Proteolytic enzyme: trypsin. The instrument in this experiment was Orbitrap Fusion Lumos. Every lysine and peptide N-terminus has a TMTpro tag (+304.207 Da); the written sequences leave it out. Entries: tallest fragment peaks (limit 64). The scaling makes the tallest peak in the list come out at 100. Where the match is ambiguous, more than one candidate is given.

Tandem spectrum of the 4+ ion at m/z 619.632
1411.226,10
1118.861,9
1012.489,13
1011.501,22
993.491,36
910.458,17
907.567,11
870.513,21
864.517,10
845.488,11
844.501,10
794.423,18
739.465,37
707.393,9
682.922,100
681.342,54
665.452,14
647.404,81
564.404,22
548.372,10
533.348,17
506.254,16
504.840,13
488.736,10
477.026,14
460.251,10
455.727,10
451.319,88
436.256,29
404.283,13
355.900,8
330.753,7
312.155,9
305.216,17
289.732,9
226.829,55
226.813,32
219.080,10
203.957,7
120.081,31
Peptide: VKATGLDALFDATIK, low, 60% or VKATGLDALFDATLK, very low, 35%
Leucine and isoleucine cannot be told apart here.
Measured neutral mass: 2474.499 Da
Peak annotations (best match):
120.081 imm. F
305.216 whole tag
404.283 b1
451.319 y1
504.840 b4 2+
533.348 b5 2+
564.404 y2
647.404 b7 2+
665.452 y3
682.922 b8 2+
739.465 b9 2+
870.513 b11 2+